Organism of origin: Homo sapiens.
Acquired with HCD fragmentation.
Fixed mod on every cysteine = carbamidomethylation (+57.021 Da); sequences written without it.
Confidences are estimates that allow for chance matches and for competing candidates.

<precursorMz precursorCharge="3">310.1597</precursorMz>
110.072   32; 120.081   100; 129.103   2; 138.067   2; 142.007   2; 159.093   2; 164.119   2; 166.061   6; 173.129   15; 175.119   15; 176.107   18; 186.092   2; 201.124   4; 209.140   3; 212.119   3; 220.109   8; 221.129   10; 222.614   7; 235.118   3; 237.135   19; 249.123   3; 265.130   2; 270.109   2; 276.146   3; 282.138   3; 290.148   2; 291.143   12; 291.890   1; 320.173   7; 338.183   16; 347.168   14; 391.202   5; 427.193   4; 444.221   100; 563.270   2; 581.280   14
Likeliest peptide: FTVHPGDR (confident, 99%)
Modifications: none
Molecular formula: C41H61N13O12
Precursor error: +1.1 ppm
Source protein: Nuclear pore membrane glycoprotein 210 (NUP210, Q8TEM1)
Ion assignments: imm F at 120.08; y4 at 444.22; imm H at 110.07; internal VH at 237.14; internal TVH at 338.18; y1 at 175.12; internal TV-CO at 173.13; y3 at 347.17; y5 at 581.28; y5^2+ at 291.14; a2 at 221.13; y4^2+ at 222.61; internal TVH-H2O at 320.17; y7^2+ at 391.20; internal TV at 201.12; y4-NH3 at 427.19; internal VH-CO at 209.14; y5-H2O^2+ at 282.14; b2 at 249.12; internal HP at 235.12; y5-H2O at 563.27; y2 at 290.15; internal PGD at 270.11